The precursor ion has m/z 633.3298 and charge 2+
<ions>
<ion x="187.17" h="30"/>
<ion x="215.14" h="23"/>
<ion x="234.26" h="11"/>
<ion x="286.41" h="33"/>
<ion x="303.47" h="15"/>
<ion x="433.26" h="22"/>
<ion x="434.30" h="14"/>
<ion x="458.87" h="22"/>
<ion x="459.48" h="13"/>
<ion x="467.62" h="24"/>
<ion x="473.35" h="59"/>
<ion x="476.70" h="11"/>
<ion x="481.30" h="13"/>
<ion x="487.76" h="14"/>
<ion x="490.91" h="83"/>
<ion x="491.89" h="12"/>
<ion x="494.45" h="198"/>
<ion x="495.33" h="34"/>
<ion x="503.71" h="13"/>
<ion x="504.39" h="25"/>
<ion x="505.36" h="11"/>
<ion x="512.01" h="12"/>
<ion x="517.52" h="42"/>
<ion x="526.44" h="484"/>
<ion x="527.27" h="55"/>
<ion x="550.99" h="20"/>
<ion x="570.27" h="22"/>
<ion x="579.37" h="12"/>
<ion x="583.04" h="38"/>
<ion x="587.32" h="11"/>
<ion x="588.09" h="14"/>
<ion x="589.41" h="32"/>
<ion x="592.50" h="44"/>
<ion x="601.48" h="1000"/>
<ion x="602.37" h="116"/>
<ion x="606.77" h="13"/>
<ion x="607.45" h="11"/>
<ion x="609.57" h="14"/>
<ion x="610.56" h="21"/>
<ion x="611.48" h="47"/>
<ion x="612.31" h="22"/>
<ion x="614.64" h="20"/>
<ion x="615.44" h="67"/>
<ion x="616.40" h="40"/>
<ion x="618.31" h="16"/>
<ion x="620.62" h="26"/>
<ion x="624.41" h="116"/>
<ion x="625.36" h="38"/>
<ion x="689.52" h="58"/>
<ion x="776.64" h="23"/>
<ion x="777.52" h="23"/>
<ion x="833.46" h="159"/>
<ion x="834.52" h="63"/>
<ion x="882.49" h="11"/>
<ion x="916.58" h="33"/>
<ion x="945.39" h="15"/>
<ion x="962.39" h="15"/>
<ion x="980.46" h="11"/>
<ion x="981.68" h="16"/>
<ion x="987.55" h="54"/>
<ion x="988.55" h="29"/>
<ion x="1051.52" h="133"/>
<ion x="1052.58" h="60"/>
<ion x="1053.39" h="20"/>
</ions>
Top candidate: TIAM[Oxidation]GSSEGLKR
Probability: 99%
Chemical formula: C51H92N16O19S
Calculated monoisotopic mass: 1264.6445 Da
Explained intensity: 37%
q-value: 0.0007
Annotation:
187.17 → a2
215.14 → b2
433.26 → b4
473.35 → y4
490.91 → y9^2+
526.44 → y10^2+
602.37 → y5
624.41 → parent-H2O^2+
689.52 → y6
833.46 → y8
834.52 → y8 isotope
1051.52 → y10
1052.58 → y10 isotope

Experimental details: The study covers Bathymodiolus thermophilus and Bathymodiolus azoricus. Conditions of this sample: material: gill tissue. The protease used was trypsin. MS2 resolution: low (0.5 m/z tolerance).